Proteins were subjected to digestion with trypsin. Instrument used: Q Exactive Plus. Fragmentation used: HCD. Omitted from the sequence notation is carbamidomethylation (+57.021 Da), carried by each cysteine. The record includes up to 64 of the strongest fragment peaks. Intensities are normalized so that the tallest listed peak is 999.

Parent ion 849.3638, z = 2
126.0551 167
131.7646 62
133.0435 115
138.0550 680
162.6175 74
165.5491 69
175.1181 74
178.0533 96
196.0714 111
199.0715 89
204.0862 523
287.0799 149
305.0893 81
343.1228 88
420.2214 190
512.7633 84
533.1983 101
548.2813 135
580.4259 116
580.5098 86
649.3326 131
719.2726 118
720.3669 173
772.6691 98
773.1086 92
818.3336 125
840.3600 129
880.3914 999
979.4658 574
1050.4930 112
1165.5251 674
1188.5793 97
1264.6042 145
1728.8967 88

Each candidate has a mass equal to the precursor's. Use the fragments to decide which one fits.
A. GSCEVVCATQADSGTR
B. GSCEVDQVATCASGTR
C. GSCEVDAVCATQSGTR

GSCEVDAVCATQSGTR, listed as C.

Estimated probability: 0.99
Peak assignments: 133.0435 immonium C(cam), 175.1181 y1, 287.0799 b3-18, 305.0893 b3, 420.2214 y4, 533.1983 b5, 548.2813 y5, 649.3326 y6, 719.2726 b7, 720.3669 y7, 818.3336 b8, 840.3600 p-18^2+, 880.3914 y8, 979.4658 y9, 1050.4930 y10, 1165.5251 y11, 1264.6042 y12